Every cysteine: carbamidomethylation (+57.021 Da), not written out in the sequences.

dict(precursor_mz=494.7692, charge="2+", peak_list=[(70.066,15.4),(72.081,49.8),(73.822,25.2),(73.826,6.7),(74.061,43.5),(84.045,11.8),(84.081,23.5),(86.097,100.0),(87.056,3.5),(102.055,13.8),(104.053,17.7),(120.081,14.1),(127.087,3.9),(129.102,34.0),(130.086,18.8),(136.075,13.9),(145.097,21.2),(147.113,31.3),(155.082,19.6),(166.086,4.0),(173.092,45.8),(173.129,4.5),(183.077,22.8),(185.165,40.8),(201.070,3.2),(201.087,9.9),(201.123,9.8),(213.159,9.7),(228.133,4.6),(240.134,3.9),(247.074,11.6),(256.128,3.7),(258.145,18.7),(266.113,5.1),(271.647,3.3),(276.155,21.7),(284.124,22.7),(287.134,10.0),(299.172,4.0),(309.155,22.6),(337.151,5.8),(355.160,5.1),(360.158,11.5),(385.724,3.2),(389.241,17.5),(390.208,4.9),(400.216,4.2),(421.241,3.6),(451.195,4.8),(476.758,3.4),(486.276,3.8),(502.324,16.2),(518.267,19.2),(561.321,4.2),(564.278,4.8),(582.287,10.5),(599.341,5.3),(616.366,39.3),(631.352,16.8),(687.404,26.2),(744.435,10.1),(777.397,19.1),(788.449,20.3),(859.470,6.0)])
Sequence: EATANLLEK - secure
Modifications: none
Elemental formula: C42H73N11O16
Theoretical neutral mass: 987.5237 Da
Precursor mass error: +0.2 ppm
Explained intensity: 58%
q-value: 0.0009
Protein: Tr-type G domain-containing protein (NEMVEDRAFT_v1g162182, A7RSB9)
Position in protein: 282-290
Taxon: Nematostella vectensis
Precursor neutral mass: 987.524 Da
Order not fixed by the main ion series: E1-A2
Identified fragments: 74.06: imm(T), 84.05: imm(E-H2O), 84.08: imm(K-NH3), 86.10: imm(L/I), 87.06: imm(N), 102.06: a1, 129.10: y1-H2O, 130.09: y1-NH3, 147.11: y1, 173.09: a2, 183.08: b2-H2O, 201.09: b2, 228.13: internal NL, 258.15: y2-H2O, 276.16: y2, 284.12: b3-H2O, 287.13: internal TAN, 299.17: internal ANL, 355.16: b4-H2O, 385.72: y7-H2O^2, 389.24: y3, 400.22: internal TANL, 421.24: y8-H2O^2, 502.32: y4, 582.29: b6-H2O, 599.34: y5-NH3, 616.37: y5, 687.40: y6, 788.45: y7

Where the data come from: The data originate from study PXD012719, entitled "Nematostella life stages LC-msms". Sample source (organism): Nematostella vectensis. Proteolysis was carried out with trypsin. Instrument | Q Exactive. Where isotope peaks gave a fragment's charge, it was converted to its singly charged m/z.